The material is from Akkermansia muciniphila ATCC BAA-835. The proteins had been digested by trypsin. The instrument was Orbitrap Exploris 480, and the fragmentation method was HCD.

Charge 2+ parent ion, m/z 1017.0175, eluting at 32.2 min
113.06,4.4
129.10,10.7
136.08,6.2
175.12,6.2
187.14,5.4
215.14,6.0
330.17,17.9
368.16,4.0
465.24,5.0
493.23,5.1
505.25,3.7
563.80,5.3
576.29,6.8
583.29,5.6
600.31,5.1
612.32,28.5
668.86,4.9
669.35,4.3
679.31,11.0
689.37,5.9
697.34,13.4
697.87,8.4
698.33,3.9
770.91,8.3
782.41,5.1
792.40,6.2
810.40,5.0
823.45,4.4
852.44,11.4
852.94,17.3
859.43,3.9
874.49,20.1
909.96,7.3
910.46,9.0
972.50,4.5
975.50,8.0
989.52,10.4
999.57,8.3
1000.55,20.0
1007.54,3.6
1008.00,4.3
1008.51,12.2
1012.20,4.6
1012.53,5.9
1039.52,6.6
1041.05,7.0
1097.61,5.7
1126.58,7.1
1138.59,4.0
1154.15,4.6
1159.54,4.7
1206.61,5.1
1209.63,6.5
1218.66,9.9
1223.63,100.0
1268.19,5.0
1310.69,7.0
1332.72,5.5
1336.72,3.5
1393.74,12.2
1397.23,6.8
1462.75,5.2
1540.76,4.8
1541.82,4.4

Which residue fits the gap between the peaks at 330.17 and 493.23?
Spacing 163.06 -> tyrosine (Y), residue mass 163.06.

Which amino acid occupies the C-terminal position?
R, arginine.

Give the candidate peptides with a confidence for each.
TLDYFGLPHDGKIANLCR
How sure: 99%
Close rivals: -

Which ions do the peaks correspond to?
136.08 -> Imm-Y, 175.12 -> y1, 187.14 -> a2, 215.14 -> b2, 330.17 -> b3, 368.16 -> int YFG, 465.24 -> a4, 493.23 -> b4, 505.25 -> y4, 563.80 -> y10++, 576.29 -> y5, 612.32 -> y11++, 668.86 -> y12++, 679.31 -> b6-H2O, 689.37 -> y6, 770.91 -> y14++, 782.41 -> a7, 810.40 -> b7, 852.44 -> y15++, 852.94 -> y15++ iso1, 874.49 -> y8, 909.96 -> y16++, 910.46 -> y16++ iso1, 989.52 -> y9, 1008.00 -> prec-H2O++, 1008.51 -> prec-NH3++, 1126.58 -> y10, 1159.54 -> b10, 1206.61 -> y11-NH3, 1223.63 -> y11, 1336.72 -> y12, 1393.74 -> y13

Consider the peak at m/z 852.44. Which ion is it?
The peak at m/z 852.44 is assigned to y15++, which represents the last 15 residues (YFGLPHDGKIANLCR), charge 2+.

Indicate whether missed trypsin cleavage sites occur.
The chain stayed uncut after K12, which makes 1.

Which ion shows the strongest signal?
m/z 1223.63 is identified as y11, representing the last 11 residues (PHDGKIANLCR), charge 1+.

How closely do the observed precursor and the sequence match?
Calculation gives m/z 1017.0173, hence an error of +0.2 ppm.